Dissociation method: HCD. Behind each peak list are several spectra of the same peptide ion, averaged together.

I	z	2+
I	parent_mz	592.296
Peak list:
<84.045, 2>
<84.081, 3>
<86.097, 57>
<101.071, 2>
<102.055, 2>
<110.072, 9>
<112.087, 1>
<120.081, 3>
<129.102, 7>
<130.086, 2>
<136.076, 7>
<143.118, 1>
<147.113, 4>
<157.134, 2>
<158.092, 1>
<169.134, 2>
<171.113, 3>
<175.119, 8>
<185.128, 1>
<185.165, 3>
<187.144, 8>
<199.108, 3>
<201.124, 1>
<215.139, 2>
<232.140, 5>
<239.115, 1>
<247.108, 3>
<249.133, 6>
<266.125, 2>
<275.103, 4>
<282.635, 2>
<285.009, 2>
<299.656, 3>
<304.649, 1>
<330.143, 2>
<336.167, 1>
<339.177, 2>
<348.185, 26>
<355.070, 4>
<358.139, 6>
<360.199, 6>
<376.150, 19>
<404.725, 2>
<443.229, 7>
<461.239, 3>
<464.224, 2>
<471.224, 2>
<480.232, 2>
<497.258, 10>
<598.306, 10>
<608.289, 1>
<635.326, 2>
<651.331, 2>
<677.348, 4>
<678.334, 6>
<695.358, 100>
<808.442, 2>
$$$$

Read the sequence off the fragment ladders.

The precursor is at m/z 592.296, its charge is 2+, and its neutral mass is 1182.577 Da.

Series: y; read from: C-terminus; start: water plus a proton (19.018):
y1 175.119: +156.101 = R
y2 232.140: +57.021 = G
y3 360.199: +128.059 = Q
y4 497.258: +137.059 = H
y5 598.306: +101.048 = T
y6 695.358: +97.052 = P
y7 808.442: +113.084 = L/I
Taking the last y ion from MH+ leaves 375.14 = unidentified residues

The b ladder begins at 1.007 (a proton) and is read from the N-terminus:
b? 275.103: +274.096 = unidentified residues
b? 376.150: +101.047 = T

These singly charged ions give only part of the sequence: <gap 274.096>TLPTHQGR. Each L may be isoleucine.

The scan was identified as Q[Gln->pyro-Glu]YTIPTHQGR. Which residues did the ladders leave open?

274.096 Da is Q[Gln->pyro-Glu]Y, whose residues add up to 274.095.
Total: 1182.578 Da calculated, 1182.577 Da from the precursor.

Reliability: confident
Fragment ions:
695.358,y(6)
86.097,imm(L/I)
348.185,y(6) 2+
376.150,b(3)
598.306,y(5)
497.258,y(4)
110.072,imm(H)
187.144,int TI-CO
175.119,y(1)
136.076,imm(Y)
358.139,b(3)-H2O
360.199,y(3)
678.334,y(6)-NH3
232.140,y(2)
677.348,y(6)-H2O
275.103,b(2)
247.108,a(2)
299.656,y(5) 2+
171.113,int PT-CO
199.108,int PT
808.442,y(7)
101.071,imm(Q)
404.725,y(7) 2+
471.224,b(4)-H2O
266.125,int HQ
215.139,int TI
339.177,y(6)-H2O 2+
480.232,y(4)-NH3
464.224,int PTHQ
84.045,a(1)
158.092,y(1)-NH3
336.167,int PTH
239.115,int TH
112.087,imm(R-NH3)